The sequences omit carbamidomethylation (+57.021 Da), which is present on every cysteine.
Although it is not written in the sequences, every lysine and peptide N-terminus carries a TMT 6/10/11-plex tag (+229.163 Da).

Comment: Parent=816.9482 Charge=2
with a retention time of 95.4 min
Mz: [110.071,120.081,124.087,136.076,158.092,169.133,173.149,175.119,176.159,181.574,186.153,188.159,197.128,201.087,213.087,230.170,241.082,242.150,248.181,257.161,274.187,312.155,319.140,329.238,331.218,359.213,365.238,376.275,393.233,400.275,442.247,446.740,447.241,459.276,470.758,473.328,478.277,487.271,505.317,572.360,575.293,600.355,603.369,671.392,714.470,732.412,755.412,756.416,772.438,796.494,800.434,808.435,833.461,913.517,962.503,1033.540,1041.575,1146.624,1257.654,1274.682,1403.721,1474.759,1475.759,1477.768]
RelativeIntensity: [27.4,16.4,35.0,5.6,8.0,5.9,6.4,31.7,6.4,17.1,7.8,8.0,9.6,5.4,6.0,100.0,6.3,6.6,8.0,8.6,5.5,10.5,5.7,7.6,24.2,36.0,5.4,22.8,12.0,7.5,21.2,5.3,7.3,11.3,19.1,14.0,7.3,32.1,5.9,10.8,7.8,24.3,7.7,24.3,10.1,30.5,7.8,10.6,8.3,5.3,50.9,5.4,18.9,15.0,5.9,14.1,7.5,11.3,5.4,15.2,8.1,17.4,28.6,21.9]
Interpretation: EQLAELQNGFVR
Probability: 0.99
Close rivals: nothing close
Formula: C69[13C]4H118N19[15N]O22
Precursor error: -1.0 ppm
Matched intensity: 55%
Bonds covered: 10 of 11
Protein's organism: Mus musculus
Precursor neutral mass: 1631.882 Da
Residues whose order the peaks leave open: G9-F10
Identified fragments: immonium F = 120.081, y1-NH3 = 158.092, y1 = 175.119, int(AE) = 201.087, tag ion = 230.170, int(QL) = 242.150, y2-NH3 = 257.161, y2 = 274.187, int(NGF) = 319.140, a1 = 331.218, b1 = 359.213, a2 = 459.276, y4 = 478.277, b2 = 487.271, a3 = 572.360, y5-NH3 = 575.293, b3 = 600.355, b4 = 671.392, a5 = 772.438, b5 = 800.434, precursor-NH3^2 = 808.435, y7 = 833.461, b6 = 913.517, y8 = 962.503, y9 = 1033.540, b7 = 1041.575, y10 = 1146.624, y11-NH3 = 1257.654, y11 = 1274.682

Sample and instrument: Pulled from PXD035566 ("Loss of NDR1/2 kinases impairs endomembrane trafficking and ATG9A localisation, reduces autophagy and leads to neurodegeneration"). Origin (species): Mus musculus. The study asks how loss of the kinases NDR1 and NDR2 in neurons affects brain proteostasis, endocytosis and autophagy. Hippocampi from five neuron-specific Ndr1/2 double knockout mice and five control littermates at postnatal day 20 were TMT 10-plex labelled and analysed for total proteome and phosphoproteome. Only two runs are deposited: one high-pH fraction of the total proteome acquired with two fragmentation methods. Recorded for this sample: strain: C57BL/6J background; material: hippocampus; time: postnatal day 20; extract: total proteome (phospho-enrichment flow-through), high-pH reversed-phase fraction; tmt mix: 5 control and 5 Ndr1/2 double knockout hippocampi; fraction: high-pH fraction 4. The enzyme used for digestion was trypsin. MS2 spectra: HCD, acquired on Orbitrap Eclipse.